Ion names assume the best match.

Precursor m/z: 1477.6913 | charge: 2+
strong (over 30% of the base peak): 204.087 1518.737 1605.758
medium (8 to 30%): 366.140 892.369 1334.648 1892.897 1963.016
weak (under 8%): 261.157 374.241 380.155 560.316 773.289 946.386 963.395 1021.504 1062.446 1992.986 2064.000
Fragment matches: 261.157: y(2) +NK; 374.241: y(3) +L; 560.316: y(4) +W; 1021.504: y(8); 1334.648: y(11) +PTD; 1518.737: y(13) +PS; 1605.758: y(14) +S; 1892.897: y(17) +SSL; 892.369: b(8); 963.395: b(9) +A; 946.386: b(9)-NH3
Best candidate: VDEDTFNAAVSSLSPSPTDTC[Carbamidomethyl]SLWLNK
Probability: 90%
Modifications: carbamidomethylation on C21
Formula: C127H196N32O47S
Precursor mass error: +1.0 ppm
Share of listed intensity explained: 49%
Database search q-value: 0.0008

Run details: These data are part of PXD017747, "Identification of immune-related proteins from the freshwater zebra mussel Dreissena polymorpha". In terms of species, the sample is from Dreissena polymorpha. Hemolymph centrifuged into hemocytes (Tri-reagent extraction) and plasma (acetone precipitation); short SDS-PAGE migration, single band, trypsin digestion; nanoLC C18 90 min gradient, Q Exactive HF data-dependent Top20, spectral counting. The digest was prepared with trypsin. Spectra from Q Exactive HF.